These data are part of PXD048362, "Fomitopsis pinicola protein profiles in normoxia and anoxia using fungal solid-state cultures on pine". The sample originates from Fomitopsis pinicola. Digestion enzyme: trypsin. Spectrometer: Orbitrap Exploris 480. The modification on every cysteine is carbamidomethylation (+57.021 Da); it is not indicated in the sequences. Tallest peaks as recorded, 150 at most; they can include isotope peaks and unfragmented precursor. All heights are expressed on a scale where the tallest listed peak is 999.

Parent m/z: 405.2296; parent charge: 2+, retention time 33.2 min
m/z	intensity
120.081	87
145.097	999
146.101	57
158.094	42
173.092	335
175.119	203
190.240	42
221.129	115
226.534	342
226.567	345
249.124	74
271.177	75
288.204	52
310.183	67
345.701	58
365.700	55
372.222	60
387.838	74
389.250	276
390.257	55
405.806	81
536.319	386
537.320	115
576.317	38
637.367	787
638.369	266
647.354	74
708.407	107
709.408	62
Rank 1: TATFTLR
Probability: 85%
Not ruled out: TATFTIR, probability 15%
Mass alone cannot separate the I and L versions.
Mods: none; Molecular formula: C36H60N10O11; Theoretical neutral mass: 808.4443 Da; Intensity explained: 80%; Backbone bonds with an ion: 6 of 6; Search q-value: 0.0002
Labelled peaks, taking the likeliest candidate: a2+ at 145.097, y5+ at 637.367, y4+ at 536.319, b2+ at 173.092, y3+ at 389.250, y5+ isotope at 638.369, y1+ at 175.119, internal TF-CO at 221.129, y4+ isotope at 537.320, y6+ at 708.407, imm. F at 120.081, y2-NH3+ at 271.177, internal TF at 249.124, y5-H2O++ at 310.183, y6+ isotope at 709.408, y3-NH3+ at 372.222, y6-H2O++ at 345.701, a2+ isotope at 146.101, y3+ isotope at 390.257, y2+ at 288.204, y1-NH3+ at 158.094